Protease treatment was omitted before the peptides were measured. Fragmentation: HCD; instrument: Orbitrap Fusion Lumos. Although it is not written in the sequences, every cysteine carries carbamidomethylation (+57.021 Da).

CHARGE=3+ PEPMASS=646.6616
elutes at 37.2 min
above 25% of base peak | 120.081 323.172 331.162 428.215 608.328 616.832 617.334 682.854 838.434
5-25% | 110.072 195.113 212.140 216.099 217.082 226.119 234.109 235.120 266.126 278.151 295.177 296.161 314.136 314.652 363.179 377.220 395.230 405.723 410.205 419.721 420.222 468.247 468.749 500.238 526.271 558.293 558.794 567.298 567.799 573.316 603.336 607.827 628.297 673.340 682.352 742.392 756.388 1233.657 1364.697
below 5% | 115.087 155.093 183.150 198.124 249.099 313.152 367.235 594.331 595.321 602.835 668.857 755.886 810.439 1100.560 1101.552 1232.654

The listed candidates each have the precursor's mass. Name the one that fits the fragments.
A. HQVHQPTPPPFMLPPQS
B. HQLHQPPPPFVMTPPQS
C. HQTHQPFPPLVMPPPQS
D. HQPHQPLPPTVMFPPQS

D, sequence HQPHQPLPPTVMFPPQS.

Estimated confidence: 0.99
What each peak is: 234.11 is y2, 331.16 is y3, 428.22 is y4, 266.13 is b2, 363.18 is b3, 500.24 is b4, 628.30 is b5, 314.65 is b5 2+, 838.43 is b7, 419.72 is b7 2+, 468.25 is b8 2+, 567.30 is b10 2+, 1232.65 is b11, 616.83 is b11 2+, 682.35 is b12 2+, 755.89 is b13 2+, 216.10 is y2-H2O, 217.08 is y2-NH3, 313.15 is y3-H2O, 314.14 is y3-NH3, 410.21 is y4-H2O, 249.10 is b2-NH3, 558.29 is b10-H2O 2+, 607.83 is b11-H2O 2+, 810.44 is a7, 195.11 is PP internal, 198.12 is QP-CO internal, 226.12 is QP internal, 235.12 is PH internal, 278.15 is PPT-H2O internal, 296.16 is PPT internal, 323.17 is PPQ internal, 395.23 is PPTV internal, 526.27 is PPTVM internal, 573.32 is PHQPL internal, 673.34 is PPTVMF internal, 110.07 is imm. H, 120.08 is imm. F, 420.22 is b7 2+ isotope